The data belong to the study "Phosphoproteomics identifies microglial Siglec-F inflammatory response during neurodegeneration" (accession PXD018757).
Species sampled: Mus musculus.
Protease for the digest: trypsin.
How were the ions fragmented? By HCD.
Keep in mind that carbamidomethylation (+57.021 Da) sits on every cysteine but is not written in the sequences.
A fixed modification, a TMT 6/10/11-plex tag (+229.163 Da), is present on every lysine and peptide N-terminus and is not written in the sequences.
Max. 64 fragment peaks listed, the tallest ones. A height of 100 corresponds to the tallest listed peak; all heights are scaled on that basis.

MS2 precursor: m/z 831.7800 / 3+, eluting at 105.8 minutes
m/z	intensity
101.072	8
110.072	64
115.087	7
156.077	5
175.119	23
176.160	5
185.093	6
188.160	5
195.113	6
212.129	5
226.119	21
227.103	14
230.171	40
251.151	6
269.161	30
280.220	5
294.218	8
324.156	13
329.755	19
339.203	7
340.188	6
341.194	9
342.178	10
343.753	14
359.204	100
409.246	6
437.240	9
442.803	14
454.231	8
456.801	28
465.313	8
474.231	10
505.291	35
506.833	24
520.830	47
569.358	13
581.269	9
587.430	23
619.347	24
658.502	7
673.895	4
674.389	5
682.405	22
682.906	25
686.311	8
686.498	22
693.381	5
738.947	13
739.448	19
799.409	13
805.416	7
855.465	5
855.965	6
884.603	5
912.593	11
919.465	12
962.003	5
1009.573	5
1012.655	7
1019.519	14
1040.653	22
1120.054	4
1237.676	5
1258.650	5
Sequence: KVPEQPPELPQLDS(ph)QHL, 0.99
Modified residues: phosphorylation on S14; Elemental formula: C103[13C]8H180N25[15N]2O35P; Monoisotopic mass: 2492.3082 Da; Precursor mass error: +4.0 ppm; Share of listed intensity explained: 53%; Bond coverage: 8 of 16; Protein: Nucleobindin-1 (Nucb1, Q02819); Measured neutral mass: 2492.318 Da; Order taken from the database: P3-E4, P7-E8, P10-Q15, H16-L17
Assigned peaks: 101.072 imm Q; 110.072 imm H; 230.171 cleaved tag; 251.151 y(2)-18; 269.161 y(2); 294.218 b(1)^2+; 324.156 internal-PPE; 339.203 internal-LPQ; 340.188 internal-PEL; 343.753 b(2)^2+; 437.240 internal-PPEL; 454.231 internal-VPEQ; 456.801 b(4)^2+; 520.830 b(5)^2+; 569.358 b(6)^2+; 581.269 y(5)-98; 587.430 b(1); 658.502 a(2); 673.895 b(8)-17^2+; 682.405 b(8)^2+; 682.906 b(8)^2+ isotope; 686.498 b(2); 738.947 b(9)^2+; 739.448 b(9)^2+ isotope; 884.603 a(4); 912.593 b(4); 919.465 y(8)-98; 1012.655 a(5); 1040.653 b(5); 1258.650 y(11)-98